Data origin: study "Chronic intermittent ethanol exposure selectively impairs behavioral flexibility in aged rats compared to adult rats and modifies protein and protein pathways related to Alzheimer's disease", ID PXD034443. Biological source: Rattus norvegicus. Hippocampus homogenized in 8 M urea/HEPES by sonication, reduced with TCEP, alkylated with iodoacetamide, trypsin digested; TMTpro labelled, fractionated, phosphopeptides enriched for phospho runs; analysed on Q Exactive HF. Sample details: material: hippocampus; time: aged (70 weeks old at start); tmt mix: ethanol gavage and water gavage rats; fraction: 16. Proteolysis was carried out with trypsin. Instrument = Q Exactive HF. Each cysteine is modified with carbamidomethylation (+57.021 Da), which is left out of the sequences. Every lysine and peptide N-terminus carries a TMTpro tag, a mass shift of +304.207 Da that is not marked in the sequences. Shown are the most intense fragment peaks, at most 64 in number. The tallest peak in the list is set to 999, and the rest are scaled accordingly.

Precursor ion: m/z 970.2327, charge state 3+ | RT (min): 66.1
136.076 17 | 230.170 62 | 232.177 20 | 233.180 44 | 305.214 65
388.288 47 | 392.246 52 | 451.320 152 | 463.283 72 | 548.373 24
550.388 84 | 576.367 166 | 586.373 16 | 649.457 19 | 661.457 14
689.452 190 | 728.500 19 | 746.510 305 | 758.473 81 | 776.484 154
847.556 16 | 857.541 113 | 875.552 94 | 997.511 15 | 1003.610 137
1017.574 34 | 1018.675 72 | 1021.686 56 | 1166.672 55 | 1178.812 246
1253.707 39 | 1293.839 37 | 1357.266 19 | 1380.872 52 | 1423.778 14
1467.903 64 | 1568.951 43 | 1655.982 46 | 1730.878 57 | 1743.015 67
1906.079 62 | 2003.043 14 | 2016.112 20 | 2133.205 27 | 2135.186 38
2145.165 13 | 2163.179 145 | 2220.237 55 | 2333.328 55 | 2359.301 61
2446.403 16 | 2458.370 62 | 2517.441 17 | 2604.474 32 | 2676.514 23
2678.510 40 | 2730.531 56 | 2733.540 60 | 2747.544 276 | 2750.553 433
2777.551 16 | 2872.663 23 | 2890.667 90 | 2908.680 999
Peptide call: SALLSVQYSSTSSDKPVVK (99%)
Modified residues: only the fixed ones
Formula: C111[13C]21H221N25[15N]6O40
Precursor error: +0.8 ppm
Matched intensity: 74%
Bond coverage: 18 of 18
Observed mass: 2907.676 Da
Order not shown by the fragments: none
Peak identities: y(1) = 451.32; y(2) = 550.39; y(3) = 649.46; y(4) = 746.51; y(5) = 1178.81; y(6) = 1293.84; y(7) = 1380.87; y(8) = 1467.90; y(9) = 1568.95; y(10) = 1655.98; y(11) = 1743.02; y(12) = 1906.08; y(13)^2+ = 1017.57; y(14) = 2133.21; y(15) = 2220.24; y(16) = 2333.33; y(17) = 2446.40; y(18) = 2517.44; b(1) = 392.25; b(2) = 463.28; b(3) = 576.37; b(4) = 689.45; b(5) = 776.48; b(6) = 875.55; b(7) = 1003.61; b(8) = 1166.67; b(9) = 1253.71; b(14) = 1730.88; b(15) = 2163.18; b(17) = 2359.30; b(18) = 2458.37; y(4)-H2O = 728.50; y(13)-H2O = 2016.11; b(5)-H2O = 758.47; b(6)-H2O = 857.54; b(11)-H2O = 1423.78; b(15)-H2O = 2145.17; a(3) = 548.37; a(4) = 661.46; a(6) = 847.56; a(15) = 2135.19; p = 2908.68; imm(Y) = 136.08; intact tag = 305.21